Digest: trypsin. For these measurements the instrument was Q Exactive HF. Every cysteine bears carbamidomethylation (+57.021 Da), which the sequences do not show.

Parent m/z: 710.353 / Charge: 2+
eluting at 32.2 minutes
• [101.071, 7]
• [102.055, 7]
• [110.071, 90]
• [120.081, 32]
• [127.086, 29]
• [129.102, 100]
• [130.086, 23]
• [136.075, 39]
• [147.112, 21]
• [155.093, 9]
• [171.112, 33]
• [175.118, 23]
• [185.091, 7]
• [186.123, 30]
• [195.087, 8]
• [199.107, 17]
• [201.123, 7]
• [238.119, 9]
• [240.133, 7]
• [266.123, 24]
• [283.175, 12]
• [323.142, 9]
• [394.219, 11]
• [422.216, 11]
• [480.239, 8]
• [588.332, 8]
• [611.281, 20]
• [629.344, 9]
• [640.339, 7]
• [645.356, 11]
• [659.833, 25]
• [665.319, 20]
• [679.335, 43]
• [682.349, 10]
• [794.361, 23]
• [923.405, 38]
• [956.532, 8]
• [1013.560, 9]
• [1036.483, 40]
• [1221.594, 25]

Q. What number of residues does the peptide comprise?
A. Peptide length = 12 residues.

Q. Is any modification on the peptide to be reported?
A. Nope.

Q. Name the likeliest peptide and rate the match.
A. TPGKLEDYGHRF
Conf.: near certain

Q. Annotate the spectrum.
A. y5 = 679.335; y6 = 794.361; y7 = 923.405; y8 = 1036.483; y10 = 1221.594; y11++ = 659.833; b2 = 199.107; b3-H2O = 238.119; a2 = 171.112; internal-GK = 186.123; internal-GH = 195.087; internal-PGK = 283.175; imm(E) = 102.055; imm(H) = 110.071; imm(F) = 120.081; imm(Y) = 136.075

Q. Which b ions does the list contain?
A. b2.